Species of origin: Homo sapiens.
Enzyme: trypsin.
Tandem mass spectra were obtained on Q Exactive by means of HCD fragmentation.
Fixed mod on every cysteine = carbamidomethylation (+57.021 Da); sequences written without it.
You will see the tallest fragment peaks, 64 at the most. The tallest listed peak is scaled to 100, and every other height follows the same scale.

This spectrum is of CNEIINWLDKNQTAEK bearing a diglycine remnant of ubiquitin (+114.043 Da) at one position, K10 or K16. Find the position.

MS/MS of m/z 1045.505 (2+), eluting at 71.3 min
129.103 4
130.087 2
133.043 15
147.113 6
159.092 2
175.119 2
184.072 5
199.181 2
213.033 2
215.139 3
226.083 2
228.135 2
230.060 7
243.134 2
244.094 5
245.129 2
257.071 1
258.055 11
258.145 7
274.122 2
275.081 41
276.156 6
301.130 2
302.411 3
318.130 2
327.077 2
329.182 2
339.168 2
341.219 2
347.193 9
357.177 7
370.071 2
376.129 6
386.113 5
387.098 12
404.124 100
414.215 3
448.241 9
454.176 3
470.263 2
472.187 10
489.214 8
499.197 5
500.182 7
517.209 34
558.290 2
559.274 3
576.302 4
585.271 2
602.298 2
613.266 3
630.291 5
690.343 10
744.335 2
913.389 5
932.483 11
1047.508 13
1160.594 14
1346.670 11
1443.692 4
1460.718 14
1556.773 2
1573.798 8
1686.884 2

For y2 at 276.156, y3 at 347.193 and y4 at 448.241, K10 gives a match and placement on K16 gives none. Assigned site K10: CNEIINWLDK(+114.04)NQTAEK.

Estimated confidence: high
Ion assignments: 129.103 y1-H2O | 130.087 y1-NH3 | 133.043 a1 | 147.113 y1 | 159.092 W immonium | 215.139 internal EI-CO | 226.083 internal NE-H2O | 228.135 internal IN | 243.134 internal EI | 244.094 internal NE | 257.071 b2-H2O | 258.055 b2-NH3 | 258.145 y2-H2O | 275.081 b2 | 276.156 y2 | 301.130 internal NW | 329.182 y3-H2O | 339.168 internal NEI-H2O | 341.219 internal IIN | 347.193 y3 | 357.177 internal NEI | 376.129 a3 | 386.113 b3-H2O | 387.098 b3-NH3 | 404.124 b3 | 414.215 internal INW | 448.241 y4 | 470.263 internal NEII | 489.214 a4 | 499.197 b4-H2O | 500.182 b4-NH3 | 517.209 b4 | 558.290 y5-H2O | 559.274 y5-NH3 | 576.302 y5 | 602.298 a5 | 613.266 b5-NH3 | 630.291 b5 | 690.343 y6 | 744.335 b6 | 913.389 b7-NH3 | 932.483 y7 | 1047.508 y8 | 1160.594 y9 | 1346.670 y10 | 1443.692 y11-NH3 | 1460.718 y11 | 1556.773 y12-NH3 | 1573.798 y12 | 1686.884 y13